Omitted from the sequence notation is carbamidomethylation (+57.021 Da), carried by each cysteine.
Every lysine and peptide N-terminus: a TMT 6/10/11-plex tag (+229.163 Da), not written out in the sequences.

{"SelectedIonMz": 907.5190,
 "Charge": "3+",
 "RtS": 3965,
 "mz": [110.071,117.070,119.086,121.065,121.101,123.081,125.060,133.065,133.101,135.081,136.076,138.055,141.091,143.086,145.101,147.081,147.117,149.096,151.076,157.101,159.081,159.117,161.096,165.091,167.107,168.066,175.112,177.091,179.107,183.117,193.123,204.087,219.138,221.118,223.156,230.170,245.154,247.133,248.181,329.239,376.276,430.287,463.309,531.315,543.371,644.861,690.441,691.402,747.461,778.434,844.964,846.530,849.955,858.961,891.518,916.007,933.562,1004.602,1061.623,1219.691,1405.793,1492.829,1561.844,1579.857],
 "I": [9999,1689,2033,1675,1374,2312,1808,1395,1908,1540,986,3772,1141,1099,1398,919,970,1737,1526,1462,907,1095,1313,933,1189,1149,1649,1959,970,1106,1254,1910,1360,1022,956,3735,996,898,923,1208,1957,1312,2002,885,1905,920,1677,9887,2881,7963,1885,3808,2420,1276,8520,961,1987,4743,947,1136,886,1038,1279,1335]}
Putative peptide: VTIFGVSAGGTSVSSHILSPMSK - 99%
PTMs: only the fixed ones
Molecular formula: C115[13C]8H204N28[15N]2O36S
Precursor mass error: +13.5 ppm
Bond coverage: 19 of 22
Protein: Pyrethroid hydrolase Ces2a (Ces2a, Q8QZR3)
Protein positions: 221-243
Taxon: Mus musculus
Ions assigned:
  110.071 imm. H
  691.402 y4
  891.518 y6
  778.434 y5
  1004.602 b8
  846.530 b6
  230.170 whole tag
  747.461 b5
  849.955 b16-H2O^2
  463.309 y2
  933.562 b7
  376.276 y1
  543.371 b3
  690.441 b4
  1579.857 b15
  430.287 b2
  1561.844 b15-H2O
  858.961 b16^2
  329.239 b1
  1219.691 b11
  1492.829 b14
  223.156 y2-H2O^2
  1061.623 b9
  1405.793 b13

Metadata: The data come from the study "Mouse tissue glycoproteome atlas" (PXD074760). Source species: Mus musculus. Experimental condition: strain: C57BL/6N; material: small intestine; extract: glycopeptide enriched (ZIC-HILIC); sex: 5 male and 5 female mice plus pooled reference in one TMT set. The digestion used trypsin. Recorded with HCD fragmentation (instrument: Orbitrap Exploris 240).